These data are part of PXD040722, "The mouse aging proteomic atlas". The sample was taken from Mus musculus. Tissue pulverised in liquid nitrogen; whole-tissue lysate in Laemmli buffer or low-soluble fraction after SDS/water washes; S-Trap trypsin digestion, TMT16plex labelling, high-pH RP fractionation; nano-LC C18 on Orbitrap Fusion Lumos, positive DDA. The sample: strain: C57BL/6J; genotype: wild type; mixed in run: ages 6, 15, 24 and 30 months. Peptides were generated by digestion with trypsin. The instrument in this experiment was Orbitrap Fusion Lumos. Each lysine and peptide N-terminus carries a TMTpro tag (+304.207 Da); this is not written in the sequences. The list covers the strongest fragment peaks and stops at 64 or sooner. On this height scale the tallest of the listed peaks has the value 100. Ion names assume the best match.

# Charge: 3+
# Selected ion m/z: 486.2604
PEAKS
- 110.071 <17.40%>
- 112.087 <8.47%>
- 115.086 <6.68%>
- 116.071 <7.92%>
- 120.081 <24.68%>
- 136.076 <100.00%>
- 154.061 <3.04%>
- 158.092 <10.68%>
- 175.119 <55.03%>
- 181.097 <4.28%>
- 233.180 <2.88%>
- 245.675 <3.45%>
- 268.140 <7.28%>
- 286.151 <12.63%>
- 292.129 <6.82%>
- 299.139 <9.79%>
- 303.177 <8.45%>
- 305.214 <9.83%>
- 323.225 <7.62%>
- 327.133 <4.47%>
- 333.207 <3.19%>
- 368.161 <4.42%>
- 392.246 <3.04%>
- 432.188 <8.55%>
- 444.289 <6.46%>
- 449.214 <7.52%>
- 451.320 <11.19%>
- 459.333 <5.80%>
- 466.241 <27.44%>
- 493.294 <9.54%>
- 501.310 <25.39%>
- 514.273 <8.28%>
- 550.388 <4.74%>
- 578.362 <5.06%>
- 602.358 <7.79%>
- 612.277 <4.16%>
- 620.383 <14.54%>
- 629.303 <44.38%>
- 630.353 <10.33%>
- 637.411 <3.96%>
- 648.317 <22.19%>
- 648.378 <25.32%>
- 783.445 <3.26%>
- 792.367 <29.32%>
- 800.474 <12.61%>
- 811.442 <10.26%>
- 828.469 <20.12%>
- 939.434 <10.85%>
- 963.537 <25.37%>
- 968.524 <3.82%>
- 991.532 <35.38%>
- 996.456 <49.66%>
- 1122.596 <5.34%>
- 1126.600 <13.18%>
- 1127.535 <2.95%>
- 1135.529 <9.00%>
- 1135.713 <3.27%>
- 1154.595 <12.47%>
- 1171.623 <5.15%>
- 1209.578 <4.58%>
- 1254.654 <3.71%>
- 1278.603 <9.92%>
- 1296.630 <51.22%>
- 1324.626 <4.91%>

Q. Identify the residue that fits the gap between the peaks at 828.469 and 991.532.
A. The gap equals 163.063 and corresponds to tyrosine (Y), which has a residue mass of 163.063.

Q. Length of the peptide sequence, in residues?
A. Residue count: 8.

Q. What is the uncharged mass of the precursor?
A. It is 1455.759 Da, since (m/z − 1.00728) × 3 gives that value.

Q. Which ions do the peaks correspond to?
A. 175.12 y1 | 303.18 y2 | 466.24 y3 | 629.30 y4 | 792.37 y5 | 939.43 y6 | 996.46 y7 | 333.21 b3++ | 828.47 b4 | 991.53 b5 | 1154.60 b6 | 158.09 y1-NH3 | 286.15 y2-NH3 | 449.21 y3-NH3 | 612.28 y4-NH3 | 501.31 b2-NH3 | 648.38 b3-NH3 | 811.44 b4-NH3 | 637.41 a3 | 800.47 a4 | 963.54 a5 | 1126.60 a6 | 292.13 internal YQ | 299.14 internal YY-CO | 327.13 internal YY | 368.16 internal GFY | 112.09 immonium R-NH3 | 120.08 immonium F | 136.08 immonium Y | 305.21 tag ion

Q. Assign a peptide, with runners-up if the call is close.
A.
1. RGFYYYQR: 99%

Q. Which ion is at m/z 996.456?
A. m/z 996.456 is due to y7, that is, the last 7 residues (GFYYYQR), charge 1+.

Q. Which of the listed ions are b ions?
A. b3, b4, b5 and b6.

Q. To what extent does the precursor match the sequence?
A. theoretical_mz=486.2601; error=+0.7 ppm.

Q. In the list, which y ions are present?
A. y1, y2, y3, y4, y5, y6 and y7.